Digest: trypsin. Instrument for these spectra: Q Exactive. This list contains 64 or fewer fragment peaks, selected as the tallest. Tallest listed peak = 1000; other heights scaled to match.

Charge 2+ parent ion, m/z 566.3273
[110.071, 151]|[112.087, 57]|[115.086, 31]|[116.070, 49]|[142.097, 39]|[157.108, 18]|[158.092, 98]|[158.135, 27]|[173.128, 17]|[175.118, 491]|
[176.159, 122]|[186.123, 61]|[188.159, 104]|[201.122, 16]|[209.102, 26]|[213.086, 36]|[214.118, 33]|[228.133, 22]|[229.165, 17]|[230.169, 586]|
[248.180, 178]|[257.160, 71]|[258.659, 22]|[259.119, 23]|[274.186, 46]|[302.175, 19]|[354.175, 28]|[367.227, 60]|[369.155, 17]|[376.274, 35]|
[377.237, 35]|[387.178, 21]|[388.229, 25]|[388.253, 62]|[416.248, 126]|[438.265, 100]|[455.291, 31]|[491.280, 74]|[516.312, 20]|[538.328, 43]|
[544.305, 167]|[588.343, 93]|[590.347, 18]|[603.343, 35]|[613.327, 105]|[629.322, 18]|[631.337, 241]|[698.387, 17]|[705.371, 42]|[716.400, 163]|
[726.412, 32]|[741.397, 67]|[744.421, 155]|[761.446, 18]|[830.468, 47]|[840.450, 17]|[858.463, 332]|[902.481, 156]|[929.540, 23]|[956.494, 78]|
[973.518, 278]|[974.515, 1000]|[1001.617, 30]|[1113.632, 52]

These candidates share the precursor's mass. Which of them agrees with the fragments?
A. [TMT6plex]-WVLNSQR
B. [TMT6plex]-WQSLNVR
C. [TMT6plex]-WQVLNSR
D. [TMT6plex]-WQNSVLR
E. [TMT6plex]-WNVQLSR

B, [TMT6plex]-WQSLNVR.

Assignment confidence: 0.99
Fragment annotation: y1 (175.118); y2 (274.186); y3 (388.229); y5 (588.343); y6 (716.400); b1 (416.248); b2 (544.305); b3 (631.337); b4 (744.421); b5 (858.463); y1-18 (157.108); y1-17 (158.092); y2-17 (257.160); y6-18 (698.387); b3-18 (613.327); b4-18 (726.412); b5-18 (840.450); a1 (388.253); a2 (516.312); a3 (603.343); a5 (830.468); imm. R-17 (112.087); intact tag (230.169)